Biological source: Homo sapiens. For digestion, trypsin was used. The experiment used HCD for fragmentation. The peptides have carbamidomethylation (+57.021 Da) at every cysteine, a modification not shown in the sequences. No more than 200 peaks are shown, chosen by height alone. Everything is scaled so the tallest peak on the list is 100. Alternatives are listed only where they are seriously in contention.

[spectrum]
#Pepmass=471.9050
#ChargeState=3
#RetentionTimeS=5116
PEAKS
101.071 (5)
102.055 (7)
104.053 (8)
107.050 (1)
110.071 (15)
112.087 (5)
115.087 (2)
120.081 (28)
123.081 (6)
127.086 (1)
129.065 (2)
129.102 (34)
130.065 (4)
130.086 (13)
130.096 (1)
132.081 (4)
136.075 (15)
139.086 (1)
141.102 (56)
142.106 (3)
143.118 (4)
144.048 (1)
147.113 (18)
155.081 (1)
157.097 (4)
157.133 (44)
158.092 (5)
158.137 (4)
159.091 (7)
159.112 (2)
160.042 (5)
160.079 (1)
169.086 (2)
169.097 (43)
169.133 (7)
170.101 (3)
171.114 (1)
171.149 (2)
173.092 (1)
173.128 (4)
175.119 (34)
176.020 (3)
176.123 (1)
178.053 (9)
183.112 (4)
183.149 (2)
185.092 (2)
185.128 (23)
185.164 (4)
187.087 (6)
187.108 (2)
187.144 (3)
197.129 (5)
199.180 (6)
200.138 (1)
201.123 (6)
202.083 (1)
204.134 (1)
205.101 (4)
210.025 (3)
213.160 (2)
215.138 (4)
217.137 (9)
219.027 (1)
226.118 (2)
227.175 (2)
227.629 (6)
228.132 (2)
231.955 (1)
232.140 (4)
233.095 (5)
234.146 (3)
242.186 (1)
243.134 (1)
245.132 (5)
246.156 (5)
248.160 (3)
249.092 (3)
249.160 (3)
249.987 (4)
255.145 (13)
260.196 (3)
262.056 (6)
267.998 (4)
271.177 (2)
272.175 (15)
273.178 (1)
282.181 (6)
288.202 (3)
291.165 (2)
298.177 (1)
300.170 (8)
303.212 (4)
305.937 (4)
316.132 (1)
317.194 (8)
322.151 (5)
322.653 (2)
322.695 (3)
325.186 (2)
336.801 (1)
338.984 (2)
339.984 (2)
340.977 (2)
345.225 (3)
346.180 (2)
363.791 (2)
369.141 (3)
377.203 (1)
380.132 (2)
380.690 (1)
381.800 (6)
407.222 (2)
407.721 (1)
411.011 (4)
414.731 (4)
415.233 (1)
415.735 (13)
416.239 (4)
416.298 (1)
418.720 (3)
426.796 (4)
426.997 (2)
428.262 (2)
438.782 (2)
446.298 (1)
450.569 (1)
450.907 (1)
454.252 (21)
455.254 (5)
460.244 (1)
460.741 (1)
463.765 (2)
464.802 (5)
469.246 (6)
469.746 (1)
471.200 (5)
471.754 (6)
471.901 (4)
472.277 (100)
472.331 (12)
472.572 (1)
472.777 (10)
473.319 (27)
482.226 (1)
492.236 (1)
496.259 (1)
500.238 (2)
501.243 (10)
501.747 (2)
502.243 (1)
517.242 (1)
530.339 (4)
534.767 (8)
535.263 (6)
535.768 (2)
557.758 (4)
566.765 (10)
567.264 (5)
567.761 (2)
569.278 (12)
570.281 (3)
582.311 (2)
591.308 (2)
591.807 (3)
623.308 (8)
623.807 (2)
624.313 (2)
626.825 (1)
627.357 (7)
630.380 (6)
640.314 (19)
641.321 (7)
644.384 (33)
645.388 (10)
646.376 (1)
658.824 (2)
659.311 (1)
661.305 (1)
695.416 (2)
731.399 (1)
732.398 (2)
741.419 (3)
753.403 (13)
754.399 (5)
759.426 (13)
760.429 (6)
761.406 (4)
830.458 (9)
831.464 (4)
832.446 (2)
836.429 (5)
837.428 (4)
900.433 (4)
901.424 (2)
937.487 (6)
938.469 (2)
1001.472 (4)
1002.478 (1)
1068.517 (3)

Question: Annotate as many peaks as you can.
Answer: 175.119 is y1, 246.156 is y2, 317.194 is y3, 454.252 is y4, 227.629 is y4²⁺, 569.278 is y5, 640.314 is y6, 753.403 is y7, 377.203 is y7²⁺, 900.433 is y8, 1001.472 is y9, 501.243 is y9²⁺, 566.765 is y10²⁺, 623.308 is y11²⁺, 658.824 is y12²⁺, 169.097 is b2, 282.181 is b3, 661.305 is b6, 158.092 is y1-NH3, 300.170 is y3-NH3, 937.487 is y9-CH4SO, 469.246 is y9-CH4SO²⁺, 492.236 is y9-H2O²⁺, 1068.517 is y10-CH4SO, 534.767 is y10-CH4SO²⁺, 557.758 is y10-H2O²⁺, 591.308 is y11-CH4SO²⁺, 626.825 is y12-CH4SO²⁺, 496.259 is b5-H2O, 141.102 is a2, 450.569 is precursor-CH4SO³⁺, 471.901 is precursor³⁺, 346.180 is int IMT, 380.132 is int MTM[Oxidation], 104.053 is immonium M, 110.071 is immonium H, 112.087 is immonium R-NH3, 142.106 is a2 M+1, 170.101 is b2 M+1, 176.123 is y1 M+1, 228.132 is y4²⁺ M+1, 450.907 is precursor-CH4SO³⁺ M+1, 455.254 is y4 M+1, 469.746 is y9-CH4SO²⁺ M+1, 501.747 is y9²⁺ M+1, 567.264 is y10²⁺ M+1, 567.761 is y10²⁺ M+2, 570.281 is y5 M+1, 623.807 is y11²⁺ M+1, 624.313 is y11²⁺ M+2, 641.321 is y6 M+1, 1002.478 is y9 M+1

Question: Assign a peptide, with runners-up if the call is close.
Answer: PAIMTM[Oxidation]LADHAAR (confidence 99%)

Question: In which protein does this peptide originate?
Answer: Exportin-1 (XPO1, O14980), residues 2 to 14.